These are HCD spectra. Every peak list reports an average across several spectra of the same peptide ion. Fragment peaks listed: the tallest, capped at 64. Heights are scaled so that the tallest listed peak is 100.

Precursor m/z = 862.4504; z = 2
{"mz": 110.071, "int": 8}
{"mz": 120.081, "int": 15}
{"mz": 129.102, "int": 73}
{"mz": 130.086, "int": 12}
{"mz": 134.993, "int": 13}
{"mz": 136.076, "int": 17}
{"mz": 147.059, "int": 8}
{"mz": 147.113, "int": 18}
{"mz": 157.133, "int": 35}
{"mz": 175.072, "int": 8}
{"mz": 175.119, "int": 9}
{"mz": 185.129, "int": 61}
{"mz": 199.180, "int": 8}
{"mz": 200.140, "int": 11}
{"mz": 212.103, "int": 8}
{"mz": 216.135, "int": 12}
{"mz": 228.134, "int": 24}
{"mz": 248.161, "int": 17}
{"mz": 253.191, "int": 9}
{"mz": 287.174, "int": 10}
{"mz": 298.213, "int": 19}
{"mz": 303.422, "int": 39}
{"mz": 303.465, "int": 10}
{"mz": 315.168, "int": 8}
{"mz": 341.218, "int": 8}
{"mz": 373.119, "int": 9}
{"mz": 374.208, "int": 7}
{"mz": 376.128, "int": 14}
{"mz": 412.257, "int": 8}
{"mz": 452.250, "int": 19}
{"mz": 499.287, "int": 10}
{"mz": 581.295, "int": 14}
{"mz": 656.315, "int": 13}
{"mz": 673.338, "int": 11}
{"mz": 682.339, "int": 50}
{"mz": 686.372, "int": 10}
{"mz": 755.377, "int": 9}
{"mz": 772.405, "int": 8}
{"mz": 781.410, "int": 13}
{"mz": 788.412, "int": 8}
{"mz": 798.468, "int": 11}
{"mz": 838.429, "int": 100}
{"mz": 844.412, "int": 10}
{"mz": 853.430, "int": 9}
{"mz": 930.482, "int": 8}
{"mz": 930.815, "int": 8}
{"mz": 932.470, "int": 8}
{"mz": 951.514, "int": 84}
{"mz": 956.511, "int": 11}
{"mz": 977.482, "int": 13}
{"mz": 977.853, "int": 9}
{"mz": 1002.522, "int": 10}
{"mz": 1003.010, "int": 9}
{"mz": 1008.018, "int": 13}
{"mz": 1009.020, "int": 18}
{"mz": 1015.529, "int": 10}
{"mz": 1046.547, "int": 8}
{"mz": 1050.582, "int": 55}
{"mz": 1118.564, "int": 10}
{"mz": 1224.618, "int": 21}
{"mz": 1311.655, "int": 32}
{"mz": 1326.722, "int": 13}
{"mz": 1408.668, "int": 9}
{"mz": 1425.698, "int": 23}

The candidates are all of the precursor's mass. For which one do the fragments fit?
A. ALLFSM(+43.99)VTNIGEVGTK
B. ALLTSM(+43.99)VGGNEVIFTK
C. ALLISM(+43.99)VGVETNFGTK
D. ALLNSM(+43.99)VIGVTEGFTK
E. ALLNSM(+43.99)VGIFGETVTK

D
How many b and y ions match? 4 for A, 4 for B, 7 for C, 13 for D and 9 for E.

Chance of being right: 99%
Assignments: 147.11 -> y1; 248.16 -> y2; 452.25 -> y4; 581.30 -> y5; 682.34 -> y6; 781.41 -> y7; 838.43 -> y8; 951.51 -> y9; 1050.58 -> y10; 185.13 -> b2; 298.21 -> b3; 412.26 -> b4; 499.29 -> b5; 129.10 -> y1-H2O; 130.09 -> y1-NH3; 1408.67 -> y13-H2O; 755.38 -> b7-H2O; 1311.66 -> b13-H2O; 157.13 -> a2; 200.14 -> int LN-CO; 228.13 -> int LN; 315.17 -> int LNS; 341.22 -> int LLN; 120.08 -> Imm-F